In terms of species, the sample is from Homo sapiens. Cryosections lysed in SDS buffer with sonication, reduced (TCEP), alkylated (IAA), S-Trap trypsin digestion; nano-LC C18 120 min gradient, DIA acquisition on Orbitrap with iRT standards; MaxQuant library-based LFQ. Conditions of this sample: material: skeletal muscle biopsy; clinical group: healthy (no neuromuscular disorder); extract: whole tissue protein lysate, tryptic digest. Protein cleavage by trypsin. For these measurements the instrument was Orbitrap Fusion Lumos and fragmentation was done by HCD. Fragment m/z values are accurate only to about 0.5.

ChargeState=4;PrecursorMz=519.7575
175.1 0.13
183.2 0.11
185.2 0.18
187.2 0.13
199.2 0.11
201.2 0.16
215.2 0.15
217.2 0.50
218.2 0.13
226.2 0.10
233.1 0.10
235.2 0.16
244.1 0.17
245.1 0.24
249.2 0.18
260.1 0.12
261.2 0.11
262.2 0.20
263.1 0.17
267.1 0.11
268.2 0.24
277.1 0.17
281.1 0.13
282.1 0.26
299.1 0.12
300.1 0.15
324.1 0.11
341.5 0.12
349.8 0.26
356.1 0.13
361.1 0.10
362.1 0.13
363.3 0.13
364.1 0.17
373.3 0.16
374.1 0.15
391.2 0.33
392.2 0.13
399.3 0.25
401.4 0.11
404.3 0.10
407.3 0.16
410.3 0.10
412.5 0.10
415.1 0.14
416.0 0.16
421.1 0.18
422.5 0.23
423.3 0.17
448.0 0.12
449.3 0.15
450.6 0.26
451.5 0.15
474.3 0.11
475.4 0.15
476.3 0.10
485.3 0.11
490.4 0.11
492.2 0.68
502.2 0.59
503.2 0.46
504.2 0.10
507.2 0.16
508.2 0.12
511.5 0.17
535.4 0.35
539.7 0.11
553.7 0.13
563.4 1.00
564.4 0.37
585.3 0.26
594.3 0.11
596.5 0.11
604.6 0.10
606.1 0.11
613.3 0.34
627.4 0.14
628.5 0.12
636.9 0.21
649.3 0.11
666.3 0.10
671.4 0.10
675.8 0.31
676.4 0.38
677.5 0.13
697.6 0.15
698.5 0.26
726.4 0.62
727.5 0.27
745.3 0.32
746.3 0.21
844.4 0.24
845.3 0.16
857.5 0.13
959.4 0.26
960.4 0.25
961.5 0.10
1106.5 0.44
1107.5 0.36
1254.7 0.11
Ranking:
- LPRPVYPFFDVC(+57.02)WHDK	99%
Modifications: carbamidomethylation on C12; Formula: C100H138N24O23S; Calculated mass: 2075.0087 Da; Error: -3.8 ppm; Explained intensity: 32%
Labelled peaks: 244.1 is y2-H2O | 245.1 is y2-NH3 | 262.2 is y2 | 399.3 is y3 | 535.4 is a5 | 553.7 is y8^2+ | 563.4 is b5 | 564.4 is b5 M+1 | 585.3 is y4 | 627.4 is y9^2+ | 666.3 is b11^2+ | 675.8 is y10^2+ | 698.5 is a6 | 726.4 is b6 | 727.5 is b6 M+1 | 745.3 is y5 | 844.4 is y6 | 845.3 is y6 M+1 | 959.4 is y7 | 1106.5 is y8 | 1107.5 is y8 M+1